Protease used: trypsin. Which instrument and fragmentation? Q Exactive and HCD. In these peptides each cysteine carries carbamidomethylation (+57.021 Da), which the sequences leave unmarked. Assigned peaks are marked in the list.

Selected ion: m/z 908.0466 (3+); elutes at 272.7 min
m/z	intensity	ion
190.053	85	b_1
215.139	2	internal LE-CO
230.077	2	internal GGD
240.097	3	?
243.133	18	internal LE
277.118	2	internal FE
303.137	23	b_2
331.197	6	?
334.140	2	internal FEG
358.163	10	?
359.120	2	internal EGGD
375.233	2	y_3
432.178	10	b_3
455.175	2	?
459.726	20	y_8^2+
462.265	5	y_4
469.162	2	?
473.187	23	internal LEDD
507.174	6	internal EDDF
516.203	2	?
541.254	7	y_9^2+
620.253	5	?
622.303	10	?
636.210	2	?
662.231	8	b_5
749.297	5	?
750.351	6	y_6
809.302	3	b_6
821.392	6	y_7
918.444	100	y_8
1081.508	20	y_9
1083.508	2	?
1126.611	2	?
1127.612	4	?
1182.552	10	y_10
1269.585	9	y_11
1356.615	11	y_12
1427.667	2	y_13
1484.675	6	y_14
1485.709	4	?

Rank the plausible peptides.
(ac)-M(ox)LEDDFEGGDAGASSTYPAQCSSLR [99%]

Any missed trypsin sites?
None.

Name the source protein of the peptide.
Eukaryotic translation initiation factor 5A (TRIADDRAFT_27257, B3RZU6, Trichoplax adhaerens), residues 1 to 25.

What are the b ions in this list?
b1, b2, b3, b5 and b6.

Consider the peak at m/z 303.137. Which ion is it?
Assignment for m/z 303.137: b_2, i.e. the first 2 residues (ML), charge 1+.